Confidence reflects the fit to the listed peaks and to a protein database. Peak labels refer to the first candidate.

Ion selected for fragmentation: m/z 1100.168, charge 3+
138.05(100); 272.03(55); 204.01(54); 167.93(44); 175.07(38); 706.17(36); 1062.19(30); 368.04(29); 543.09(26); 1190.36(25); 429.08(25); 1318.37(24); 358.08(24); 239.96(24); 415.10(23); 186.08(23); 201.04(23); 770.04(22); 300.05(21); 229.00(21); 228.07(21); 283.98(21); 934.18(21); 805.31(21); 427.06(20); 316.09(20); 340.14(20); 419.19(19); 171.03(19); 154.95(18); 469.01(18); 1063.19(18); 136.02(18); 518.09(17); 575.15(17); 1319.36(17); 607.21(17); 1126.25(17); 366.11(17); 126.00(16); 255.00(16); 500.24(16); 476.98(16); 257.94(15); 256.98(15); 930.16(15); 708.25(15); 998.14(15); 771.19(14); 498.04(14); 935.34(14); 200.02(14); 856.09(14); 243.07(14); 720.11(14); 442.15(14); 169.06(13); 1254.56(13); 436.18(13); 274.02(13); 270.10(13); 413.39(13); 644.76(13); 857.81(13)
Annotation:
175.07	y1
272.03	y2
419.19	y3
607.21	y5
1126.25	y9
1254.56	y10
171.03	b2
300.05	b3
415.10	b4
930.16	b9
1190.36	b11
255.00	y2-NH3
136.02	imm(Y)
Candidate peptides:
- VAEDLESEGLM[+15.9949]AEEVQAVQQQEVYGMM[+15.9949]PR 75%
- VAEDLESEGLM[+15.9949]AEEVQAVQQQEVYGM[+15.9949]MPR 15%
Protein match: Spectrin alpha chain, non-erythrocytic 1 (SPTAN1, Q13813); Location: 1153-1181; Species: Homo sapiens

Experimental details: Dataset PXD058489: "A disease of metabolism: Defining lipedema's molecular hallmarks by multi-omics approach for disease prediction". The sample under study is from Homo sapiens. For digestion, trypsin was used. Instrument of acquisition: Orbitrap Fusion Lumos. Fragment masses are of low resolution, good to about 0.5 m/z.